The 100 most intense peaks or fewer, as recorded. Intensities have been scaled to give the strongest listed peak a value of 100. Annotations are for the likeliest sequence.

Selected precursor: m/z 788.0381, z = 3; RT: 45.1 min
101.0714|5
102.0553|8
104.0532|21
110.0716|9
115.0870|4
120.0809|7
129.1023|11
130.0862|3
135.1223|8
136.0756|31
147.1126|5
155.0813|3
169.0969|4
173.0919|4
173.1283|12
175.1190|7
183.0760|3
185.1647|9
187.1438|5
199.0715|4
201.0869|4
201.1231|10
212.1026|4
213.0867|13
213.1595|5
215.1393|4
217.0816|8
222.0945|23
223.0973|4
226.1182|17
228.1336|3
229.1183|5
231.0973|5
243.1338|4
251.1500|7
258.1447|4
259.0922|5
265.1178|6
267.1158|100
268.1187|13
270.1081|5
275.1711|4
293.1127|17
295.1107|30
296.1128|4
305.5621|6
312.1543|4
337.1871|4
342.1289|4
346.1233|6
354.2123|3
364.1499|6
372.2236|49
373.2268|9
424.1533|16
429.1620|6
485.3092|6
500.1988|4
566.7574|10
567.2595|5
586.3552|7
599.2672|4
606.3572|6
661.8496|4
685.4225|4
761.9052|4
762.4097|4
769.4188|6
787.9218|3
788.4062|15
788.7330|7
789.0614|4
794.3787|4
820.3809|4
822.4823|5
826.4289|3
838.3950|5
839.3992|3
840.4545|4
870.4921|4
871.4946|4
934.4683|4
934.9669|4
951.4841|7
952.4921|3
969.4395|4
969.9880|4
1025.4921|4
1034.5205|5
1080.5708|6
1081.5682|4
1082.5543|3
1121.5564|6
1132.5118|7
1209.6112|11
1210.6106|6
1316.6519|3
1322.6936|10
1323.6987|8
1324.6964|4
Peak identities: y1 147.1126, y2 275.1711, y3 372.2236, y4 485.3092, y5 586.3552, y6 685.4225, y7 822.4823, y9 1080.5708, y10 1209.6112, y11 1322.6936, y11^2+ 661.8496, y13^2+ 761.9052, y14^2+ 826.4289, y16^2+ 934.4683, y17^2+ 969.9880, b2 295.1107, b3 424.1533, y1-18 129.1023, y1-17 130.0862, y2-17 258.1447, y3-18 354.2123, y18-18^2+ 1025.4921, a2 267.1158, EA-28 internal 173.0919, TV-28 internal 173.1283, EA-18 internal 183.0760, VI-28 internal 185.1647, TL-28 internal 187.1438, SE-18 internal 199.0715, EA internal 201.0869, TV internal 201.1231, ET-18 internal 213.0867, VI internal 213.1595, TL internal 215.1393, SE internal 217.0816, PQ internal 226.1182, ET internal 231.0973, IE internal 243.1338, EE internal 259.0922, YE-28 internal 265.1178, YE internal 293.1127, SEE internal 346.1233, YEA internal 364.1499, imm Q 101.0714, imm E 102.0553, imm M 104.0532, imm H 110.0716, imm Y 136.0756, a2 M+1 268.1187, b2 M+1 296.1128, y3 M+1 373.2268, y13^2+ M+1 762.4097, y16^2+ M+1 934.9669, y9 M+1 1081.5682, y10 M+1 1210.6106, y11 M+1 1323.6987, y11 M+2 1324.6964
Sequence: MYEASEETVIEEEHVTLPQK
Confidence in the match: almost certain, 99%
Lower-ranked matches: none in contention
Elemental formula: C102H160N24O38S | Explained intensity: 71% | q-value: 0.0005 | Species: Mus musculus | Specificity: one end was not made by the enzyme | Order taken from the database: M1-Y2, S5-E6, T8-V9

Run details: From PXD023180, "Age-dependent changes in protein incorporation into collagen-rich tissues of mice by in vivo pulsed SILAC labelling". Sample organism: Mus musculus. The sample: treatment: pulsed SILAC heavy lysine diet. Proteolysis was carried out with trypsin. Note that fragmentation was by HCD.